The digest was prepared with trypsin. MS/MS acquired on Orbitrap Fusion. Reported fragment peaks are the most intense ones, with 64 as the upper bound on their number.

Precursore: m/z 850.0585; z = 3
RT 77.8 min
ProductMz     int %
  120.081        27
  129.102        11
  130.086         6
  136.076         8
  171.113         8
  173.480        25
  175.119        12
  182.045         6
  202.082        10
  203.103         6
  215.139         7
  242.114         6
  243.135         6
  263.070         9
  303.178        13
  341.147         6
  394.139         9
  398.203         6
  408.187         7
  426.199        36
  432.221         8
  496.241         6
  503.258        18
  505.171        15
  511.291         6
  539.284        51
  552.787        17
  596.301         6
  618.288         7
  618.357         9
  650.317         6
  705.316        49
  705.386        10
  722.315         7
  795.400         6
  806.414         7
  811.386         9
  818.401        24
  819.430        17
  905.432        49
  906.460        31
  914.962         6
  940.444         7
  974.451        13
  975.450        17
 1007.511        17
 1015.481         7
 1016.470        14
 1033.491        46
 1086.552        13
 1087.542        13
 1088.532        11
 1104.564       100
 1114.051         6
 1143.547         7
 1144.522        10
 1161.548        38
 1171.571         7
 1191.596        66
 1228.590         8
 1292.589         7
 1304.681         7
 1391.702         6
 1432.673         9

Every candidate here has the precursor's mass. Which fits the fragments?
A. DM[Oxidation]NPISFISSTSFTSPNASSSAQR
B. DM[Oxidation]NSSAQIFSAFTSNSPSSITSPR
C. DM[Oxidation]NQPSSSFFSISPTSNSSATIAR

C; DM[Oxidation]NQPSSSFFSISPTSNSSATIAR. Matched b and y fragment ions: 5 for A, 4 for B and 15 for C.

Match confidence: 0.99
Peak identities: imm(F) 120.081, y1 175.119, b2 263.070, b4 505.171, y11^2 552.787, y12^2 596.301, y6 618.357, y7 705.386, y8 819.430, y9 906.460, y10 1007.511, y11-NH3 1087.542, y11 1104.564, y22^2 1143.547, y12 1191.596, y13 1304.681, y14 1391.702